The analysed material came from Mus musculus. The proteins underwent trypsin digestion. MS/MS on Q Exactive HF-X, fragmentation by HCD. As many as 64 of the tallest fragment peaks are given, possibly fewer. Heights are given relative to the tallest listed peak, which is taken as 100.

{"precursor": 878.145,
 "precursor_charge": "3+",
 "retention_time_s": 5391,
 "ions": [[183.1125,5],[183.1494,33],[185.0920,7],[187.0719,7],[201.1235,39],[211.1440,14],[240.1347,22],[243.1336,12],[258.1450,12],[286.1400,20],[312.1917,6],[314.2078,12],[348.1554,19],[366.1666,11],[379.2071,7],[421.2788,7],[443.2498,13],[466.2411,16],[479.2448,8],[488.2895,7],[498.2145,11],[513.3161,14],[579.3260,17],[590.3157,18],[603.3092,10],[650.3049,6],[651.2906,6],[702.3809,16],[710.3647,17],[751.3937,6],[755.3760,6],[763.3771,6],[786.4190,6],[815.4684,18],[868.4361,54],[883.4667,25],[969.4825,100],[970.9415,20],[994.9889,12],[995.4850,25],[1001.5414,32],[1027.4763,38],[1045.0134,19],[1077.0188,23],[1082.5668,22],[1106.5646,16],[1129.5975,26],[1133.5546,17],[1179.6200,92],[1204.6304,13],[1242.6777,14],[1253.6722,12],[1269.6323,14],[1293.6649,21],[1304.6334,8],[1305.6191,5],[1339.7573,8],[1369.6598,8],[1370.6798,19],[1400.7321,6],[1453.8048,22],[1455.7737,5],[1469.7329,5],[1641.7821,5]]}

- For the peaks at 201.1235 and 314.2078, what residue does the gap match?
  Spacing 113.0843 -> leucine or isoleucine (L/I), residue mass 113.0841.

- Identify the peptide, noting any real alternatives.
  SLIEKPPILGGSFNPITGTMLSGFR
Probability correct: 99%
Other candidates: none in contention

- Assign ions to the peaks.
  379.2071 (y3), 466.2411 (y4), 579.3260 (y5), 710.3647 (y6), 868.4361 (y8), 969.4825 (y9), 1082.5668 (y10), 1179.6200 (y11), 590.3157 (y11²⁺), 1293.6649 (y12), 201.1235 (b2), 314.2078 (b3), 443.2498 (b4), 1339.7573 (b13), 1453.8048 (b14), 755.3760 (y14-H2O²⁺), 183.1125 (b2-H2O), 183.1494 (PI-CO internal), 211.1440 (PI internal), 240.1347 (EK-H2O internal), 243.1336 (IE internal), 258.1450 (EK internal), 312.1917 (PIT internal), 421.2788 (PPIL internal)